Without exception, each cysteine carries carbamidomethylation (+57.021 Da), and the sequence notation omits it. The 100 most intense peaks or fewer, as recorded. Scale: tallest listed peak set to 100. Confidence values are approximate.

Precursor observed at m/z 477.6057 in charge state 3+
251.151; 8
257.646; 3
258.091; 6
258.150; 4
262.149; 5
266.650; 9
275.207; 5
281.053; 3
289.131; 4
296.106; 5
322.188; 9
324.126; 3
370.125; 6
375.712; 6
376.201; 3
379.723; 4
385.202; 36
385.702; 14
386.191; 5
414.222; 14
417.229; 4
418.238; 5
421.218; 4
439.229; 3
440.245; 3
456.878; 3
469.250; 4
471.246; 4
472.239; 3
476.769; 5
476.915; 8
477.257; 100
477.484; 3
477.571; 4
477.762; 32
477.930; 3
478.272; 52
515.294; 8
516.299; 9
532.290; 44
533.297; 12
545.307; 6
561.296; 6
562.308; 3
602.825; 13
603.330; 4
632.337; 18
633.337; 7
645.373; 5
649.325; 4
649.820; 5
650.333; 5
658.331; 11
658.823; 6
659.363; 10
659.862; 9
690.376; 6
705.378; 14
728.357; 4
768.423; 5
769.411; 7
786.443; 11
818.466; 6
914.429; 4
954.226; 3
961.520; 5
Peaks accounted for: 532.290 [y4] | 385.202 [b7-NH3 2+] | 385.702 [b7-NH3 2+ isotope] | 602.825 [y10 2+] | 533.297 [y4 isotope] | 786.443 [b7] | 659.363 [y11 2+] | 266.650 [y4 2+] | 659.862 [y11 2+ isotope] | 769.411 [b7-NH3] | 545.307 [y9 2+] | 258.091 [PC internal] | 275.207 [y2] | 768.423 [b7-H2O] | 961.520 [y8] | 645.373 [y5] | 289.131 [CK internal] | 417.229 [y3-H2O] | 603.330 [y10 2+ isotope]
Candidate: IIDKNTTIPCKK (confidence 0.99)
PTMs: only the fixed ones
Formula: C62H111N17O19S
Calculated mass: 1429.7963 Da
Precursor mass error: -0.7 ppm
Matched intensity: 33%
Cleavages seen: 7 of 11
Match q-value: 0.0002
Order taken from the database: N5-T7, P9-C10

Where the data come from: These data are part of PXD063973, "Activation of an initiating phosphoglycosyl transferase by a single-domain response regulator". Sample organism: Myxococcus xanthus DK 1622. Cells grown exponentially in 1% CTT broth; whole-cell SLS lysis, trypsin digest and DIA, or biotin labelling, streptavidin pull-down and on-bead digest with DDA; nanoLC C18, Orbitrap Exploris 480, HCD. Recorded for this sample: strain: DK1622 background; material: cells. The protein sample was treated with trypsin for digestion. MS instrument: Orbitrap Exploris 480 | fragmentation: HCD.